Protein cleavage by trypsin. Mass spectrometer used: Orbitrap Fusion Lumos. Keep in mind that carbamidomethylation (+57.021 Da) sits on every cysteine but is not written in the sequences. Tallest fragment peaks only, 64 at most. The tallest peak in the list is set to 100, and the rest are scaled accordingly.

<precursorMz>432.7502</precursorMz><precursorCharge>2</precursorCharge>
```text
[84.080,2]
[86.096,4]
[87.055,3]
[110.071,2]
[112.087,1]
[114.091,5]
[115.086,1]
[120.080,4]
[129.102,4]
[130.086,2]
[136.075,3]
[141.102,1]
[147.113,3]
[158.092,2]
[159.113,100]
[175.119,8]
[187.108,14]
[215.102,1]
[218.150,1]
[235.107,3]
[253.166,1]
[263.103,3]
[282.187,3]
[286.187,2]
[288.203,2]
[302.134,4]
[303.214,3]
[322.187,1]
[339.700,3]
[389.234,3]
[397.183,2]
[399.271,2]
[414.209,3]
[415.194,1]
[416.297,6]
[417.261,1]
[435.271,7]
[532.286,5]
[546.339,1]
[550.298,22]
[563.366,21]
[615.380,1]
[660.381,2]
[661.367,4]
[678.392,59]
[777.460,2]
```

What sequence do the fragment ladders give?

The 2+ precursor ion, m/z 432.7502, has neutral mass 863.486 Da.

y ions in order from the C-terminus, measured from water plus a proton (19.018):
y1 147.113: +128.095 = K
y2 303.214: +156.101 = R
y3 416.297: +113.083 = L/I
y4 563.366: +147.069 = F
y5 678.392: +115.026 = D
y6 777.460: +99.068 = V
The whole peptide (MH+) lies 87.03 above the last y ion, matching S

b series, read from the N-terminus, beginning at a proton (1.007):
b2 187.108: +186.101 = maybe S + V; order not shown
b3 302.134: +115.026 = D

The spectrum is assigned to SVDFLRK, calculated mass 863.487 Da. These steps cannot tell L from I.

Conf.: 99%
Peak identities:
  84.08 Imm-K-NH3
  86.10 Imm-L/I
  112.09 Imm-R-NH3
  120.08 Imm-F
  129.10 y1-H2O
  130.09 y1-NH3
  147.11 y1
  159.11 a2
  187.11 b2
  215.10 VD internal
  235.11 DF-CO internal
  263.10 DF internal
  282.19 y4++
  286.19 y2-NH3
  302.13 b3
  303.21 y2
  339.70 y5++
  389.23 y6++
  399.27 y3-NH3
  416.30 y3
  417.26 FLR internal
  532.29 DFLR internal
  546.34 y4-NH3
  563.37 y4
  660.38 y5-H2O
  661.37 y5-NH3
  678.39 y5
  777.46 y6